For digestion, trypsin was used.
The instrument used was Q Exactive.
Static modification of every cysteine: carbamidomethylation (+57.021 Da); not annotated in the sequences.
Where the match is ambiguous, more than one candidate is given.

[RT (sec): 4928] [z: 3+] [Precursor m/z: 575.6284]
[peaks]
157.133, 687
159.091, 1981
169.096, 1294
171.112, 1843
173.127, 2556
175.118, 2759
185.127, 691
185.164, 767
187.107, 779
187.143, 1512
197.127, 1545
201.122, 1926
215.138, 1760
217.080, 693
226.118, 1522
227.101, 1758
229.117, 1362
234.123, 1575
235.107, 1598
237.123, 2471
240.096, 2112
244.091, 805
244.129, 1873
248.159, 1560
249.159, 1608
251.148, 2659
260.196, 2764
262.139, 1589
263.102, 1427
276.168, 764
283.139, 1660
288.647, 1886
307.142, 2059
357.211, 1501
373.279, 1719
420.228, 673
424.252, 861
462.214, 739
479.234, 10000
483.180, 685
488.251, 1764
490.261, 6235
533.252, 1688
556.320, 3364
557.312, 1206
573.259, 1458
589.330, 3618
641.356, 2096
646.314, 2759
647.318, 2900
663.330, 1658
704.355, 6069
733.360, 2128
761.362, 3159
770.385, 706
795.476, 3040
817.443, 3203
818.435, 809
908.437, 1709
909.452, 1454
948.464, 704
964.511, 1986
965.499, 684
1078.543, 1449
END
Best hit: LHGGNPANFLDVGGGATK (99%)
Molecular formula: C75H117N23O24 | Error: -0.5 ppm | Bond coverage: 10 of 17 | Neutral mass: 1723.863 Da
Assignments: y6-NH3++ = 237.123, y2+ = 248.159, b2+ = 251.148, NPA internal = 283.139, b6++ = 288.647, b5-NH3+ = 462.214, b5+ = 479.234, y6+ = 490.261, y7+ = 589.330, b7+ = 647.318, y8+ = 704.355, b8+ = 761.362, y9+ = 817.443, b9+ = 908.437, y10+ = 964.511, y11+ = 1078.543